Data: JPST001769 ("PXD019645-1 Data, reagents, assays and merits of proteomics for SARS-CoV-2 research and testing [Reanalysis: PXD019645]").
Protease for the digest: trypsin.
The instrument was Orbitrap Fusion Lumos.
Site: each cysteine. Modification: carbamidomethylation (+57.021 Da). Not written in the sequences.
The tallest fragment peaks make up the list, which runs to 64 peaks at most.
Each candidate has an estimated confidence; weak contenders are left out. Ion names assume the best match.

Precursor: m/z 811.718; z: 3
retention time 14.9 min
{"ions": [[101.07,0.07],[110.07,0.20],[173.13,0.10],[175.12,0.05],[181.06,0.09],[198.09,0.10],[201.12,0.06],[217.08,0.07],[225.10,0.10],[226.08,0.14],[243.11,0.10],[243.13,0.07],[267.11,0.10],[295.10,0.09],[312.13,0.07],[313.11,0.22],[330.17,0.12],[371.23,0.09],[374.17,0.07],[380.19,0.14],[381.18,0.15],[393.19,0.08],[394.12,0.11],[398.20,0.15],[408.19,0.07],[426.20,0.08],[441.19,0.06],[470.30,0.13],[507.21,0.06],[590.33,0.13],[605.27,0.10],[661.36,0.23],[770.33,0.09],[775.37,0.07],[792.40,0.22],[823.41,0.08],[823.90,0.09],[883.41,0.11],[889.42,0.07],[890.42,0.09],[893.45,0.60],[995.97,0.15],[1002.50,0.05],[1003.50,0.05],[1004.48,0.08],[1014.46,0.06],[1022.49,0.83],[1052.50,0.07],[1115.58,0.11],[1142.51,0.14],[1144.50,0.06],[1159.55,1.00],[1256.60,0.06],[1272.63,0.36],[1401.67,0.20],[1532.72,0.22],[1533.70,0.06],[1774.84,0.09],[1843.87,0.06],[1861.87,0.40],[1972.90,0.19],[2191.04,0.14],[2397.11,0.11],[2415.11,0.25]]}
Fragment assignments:
175.12 y1+ +R
590.33 y5+
661.36 y6+ +A
792.40 y7+ +M
893.45 y8+ +T
1022.49 y9+ +E
1159.55 y10+ +H
1272.63 y11+ +L
1401.67 y12+ +E
1532.72 y13+ +M
823.41 y14++ +L
1774.84 y15+ +E
1861.87 y16+ +S
995.97 y17++ +E
1052.50 y18++ +L
2191.04 y19+ +S
243.11 b2+ +QN
775.37 y7-NH3+
1004.48 y9-H2O+
1843.87 y16-H2O+
1972.90 y17-H2O+
225.10 b2-H2O+
226.08 b2-NH3+
312.13 b3-H2O+
313.11 b3-NH3+
426.20 b4-NH3+
770.33 b7-H2O+
883.41 b8-H2O+
1014.46 b9-H2O+
1144.50 b10-NH3+
101.07 a1+
173.13 internal SL-CO
201.12 internal SL
217.08 internal ES
243.13 internal LE
267.11 internal HE
374.17 internal ELM
380.19 internal ELH
110.07 imm H
Leading candidate: QNSLESELMELHETMASLQSR - 0.99
Calculated monoisotopic mass: 2432.1312 Da | Observed mass: 2432.132 Da